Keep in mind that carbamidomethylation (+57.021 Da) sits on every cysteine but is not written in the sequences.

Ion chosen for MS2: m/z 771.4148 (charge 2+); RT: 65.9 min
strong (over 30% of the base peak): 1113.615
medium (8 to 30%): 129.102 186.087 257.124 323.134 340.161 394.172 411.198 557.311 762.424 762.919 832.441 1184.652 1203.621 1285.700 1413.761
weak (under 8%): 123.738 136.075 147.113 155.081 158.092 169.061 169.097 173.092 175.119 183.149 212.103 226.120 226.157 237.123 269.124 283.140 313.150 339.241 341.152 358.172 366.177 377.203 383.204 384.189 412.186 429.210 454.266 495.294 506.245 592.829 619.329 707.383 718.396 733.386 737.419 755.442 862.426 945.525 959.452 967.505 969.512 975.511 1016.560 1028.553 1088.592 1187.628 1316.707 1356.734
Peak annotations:
- 147.11: y1 +K
- 377.20: y3 +TE
- 506.25: y4 +E
- 619.33: y5 +L
- 718.40: y6 +V
- 832.44: y7 +N
- 945.53: y8 +I
- 1016.56: y9 +A
- 1113.62: y10 +P
- 557.31: y10^2
- 1184.65: y11 +A
- 592.83: y11^2
- 1285.70: y12 +T
- 1356.73: y13 +A
- 186.09: b2 +AN
- 257.12: b3 +A
- 358.17: b4 +T
- 429.21: b5 +A
- 129.10: y1-18
- 169.06: b2-17
- 340.16: b4-18
- 411.20: b5-18
- 412.19: b5-17
- 158.09: a2
- 155.08: internal AT-18
- 169.10: internal AP
- 173.09: internal AT
- 495.29: internal PAINV
Candidate: ANATAPAINVLETEK
Reliability: confident
Formula: C66H112N18O24; Matched intensity: 61%; Cleavages seen: 12 of 14; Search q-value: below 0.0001; Order taken from the database: A1-N2, T13-E14
Looks chimeric with: KPIDLLEQESLTR (2+, m/z 771.43): y1 175.12, b2 226.16, b3 339.24, b4 454.27, y6 733.39, y7 862.43, y8 975.51, y9 1088.59, y10 1203.62, y11 1316.71, y12 1413.76

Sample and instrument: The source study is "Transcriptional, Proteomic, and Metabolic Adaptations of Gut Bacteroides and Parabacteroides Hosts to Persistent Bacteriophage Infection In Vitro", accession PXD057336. For digestion, trypsin was used. Data were collected with HCD fragmentation on Orbitrap Exploris 480.